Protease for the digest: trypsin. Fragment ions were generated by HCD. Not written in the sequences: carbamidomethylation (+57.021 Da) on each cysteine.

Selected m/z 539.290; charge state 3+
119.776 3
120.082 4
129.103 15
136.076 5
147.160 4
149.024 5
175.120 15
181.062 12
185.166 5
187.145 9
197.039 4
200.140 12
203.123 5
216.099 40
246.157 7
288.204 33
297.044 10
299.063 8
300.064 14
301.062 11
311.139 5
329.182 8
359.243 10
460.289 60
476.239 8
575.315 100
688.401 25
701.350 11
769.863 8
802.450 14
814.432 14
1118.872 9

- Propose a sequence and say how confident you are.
  SQIKN[+0.9840]EINIDTLAR
Match confidence: 0.90
Not ruled out: n/a

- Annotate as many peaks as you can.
  - y1, 175.120
- b2, 216.099
- y2, 246.157
- b3, 329.182
- y3, 359.243
- y4, 460.289
- y5, 575.315
- y6, 688.401
- b6, 701.350
- y7, 802.450
- b7, 814.432

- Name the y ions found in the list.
  y1, y2, y3, y4, y5, y6 and y7.

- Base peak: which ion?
  The signal at m/z 575.315 corresponds to y5, namely the last 5 residues (DTLAR), charge 1+.

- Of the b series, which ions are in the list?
  b2, b3, b6 and b7.

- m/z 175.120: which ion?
  The signal at m/z 175.120 is annotated y1: the last residue (R), charge 1+.